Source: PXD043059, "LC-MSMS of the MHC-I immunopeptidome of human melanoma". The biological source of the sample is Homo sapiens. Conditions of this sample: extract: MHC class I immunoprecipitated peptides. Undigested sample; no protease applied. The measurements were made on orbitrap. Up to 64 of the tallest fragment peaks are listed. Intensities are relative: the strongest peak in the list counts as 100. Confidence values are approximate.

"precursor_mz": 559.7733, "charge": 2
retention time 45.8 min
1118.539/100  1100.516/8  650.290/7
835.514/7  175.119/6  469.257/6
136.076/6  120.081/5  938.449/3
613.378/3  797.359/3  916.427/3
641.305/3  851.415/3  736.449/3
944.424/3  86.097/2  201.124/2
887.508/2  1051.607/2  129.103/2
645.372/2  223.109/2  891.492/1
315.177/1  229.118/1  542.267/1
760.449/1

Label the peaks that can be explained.
ion	m/z
parent	1118.539
b(6)	650.290
y(1)	175.119
y(3)	469.257
immonium Y	136.076
immonium F	120.081
y(8)-NH3	938.449
b(7)	797.359
a(8)	916.427
y(5)	641.305
y(7)-NH3	851.415
b(8)	944.424
a(2)	223.109
internal SAR	315.177

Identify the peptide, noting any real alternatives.
1. YSARGDFFR (almost certain)

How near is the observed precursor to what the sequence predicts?
The calculated m/z is 559.7725, so the error is +1.4 ppm.